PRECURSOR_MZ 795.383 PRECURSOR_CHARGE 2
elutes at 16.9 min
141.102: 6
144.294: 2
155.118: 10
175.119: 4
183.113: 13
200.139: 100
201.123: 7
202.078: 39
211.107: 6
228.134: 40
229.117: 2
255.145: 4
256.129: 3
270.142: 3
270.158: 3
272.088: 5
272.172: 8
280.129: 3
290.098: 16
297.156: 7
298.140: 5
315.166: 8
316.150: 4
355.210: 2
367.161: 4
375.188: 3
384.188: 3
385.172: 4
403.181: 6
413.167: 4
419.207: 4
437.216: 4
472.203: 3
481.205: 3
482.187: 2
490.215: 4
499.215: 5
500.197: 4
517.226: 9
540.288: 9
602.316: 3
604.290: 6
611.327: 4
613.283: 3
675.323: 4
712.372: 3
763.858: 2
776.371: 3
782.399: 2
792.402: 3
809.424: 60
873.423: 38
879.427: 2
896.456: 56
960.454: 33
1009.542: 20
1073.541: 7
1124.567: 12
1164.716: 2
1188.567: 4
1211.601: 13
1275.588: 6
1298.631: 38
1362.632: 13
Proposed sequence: NISSDISPTAGQM(+15.99)PR
Assignment confidence: almost certain, 99%
Close rivals: none
Modified residues: oxidation on M13 | Monoisotopic mass: 1588.7515 Da | Share of listed intensity explained: 86% | Backbone bonds with an ion: 12 of 14 | Precursor neutral mass: 1588.751 Da | Residues whose order the peaks leave open: N1-I2, G11-Q12
Matched peaks: y1 +R at 175.119, y2 +P at 272.172, y3 +M(+15.99) at 419.207, y5 +GQ at 604.290, y6 +A at 675.323, y7 +T at 776.371, y8 +P at 873.423, y8^2+ at 437.216, y9 +S at 960.454, y10 +I at 1073.541, y11 +D at 1188.567, y12 +S at 1275.588, y13 +S at 1362.632, b2 +NI at 228.134, b3 +S at 315.166, b5 +SD at 517.226, y2-NH3 at 255.145, y3-CH4SO at 355.210, y5-CH4SO at 540.288, y6-CH4SO at 611.327, y7-CH4SO at 712.372, y8-CH4SO at 809.424, y9-CH4SO at 896.456, y10-CH4SO at 1009.542, y11-CH4SO at 1124.567, y12-CH4SO at 1211.601, y13-CH4SO at 1298.631, b2-NH3 at 211.107, b3-H2O at 297.156, b3-NH3 at 298.140, b4-H2O at 384.188, b4-NH3 at 385.172, b5-H2O at 499.215, b5-NH3 at 500.197, b6-NH3 at 613.283, a2 at 200.139, int. IS-H2O at 183.113, int. IS at 201.123, int. DI at 229.117, int. PTA at 270.142, int. SSD-H2O at 272.088, int. SSD at 290.098, int. SDI at 316.150, int. ISSD at 403.181

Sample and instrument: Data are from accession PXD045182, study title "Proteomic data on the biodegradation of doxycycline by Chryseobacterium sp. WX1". Sampled organism(s): Chryseobacterium sp. P567. Sample details: strain: WX1; material: cells; time: 24 h; medium: doxycycline degradation medium. Digested with trypsin. Peptides were fragmented with HCD and the spectra were recorded on Orbitrap Exploris 480.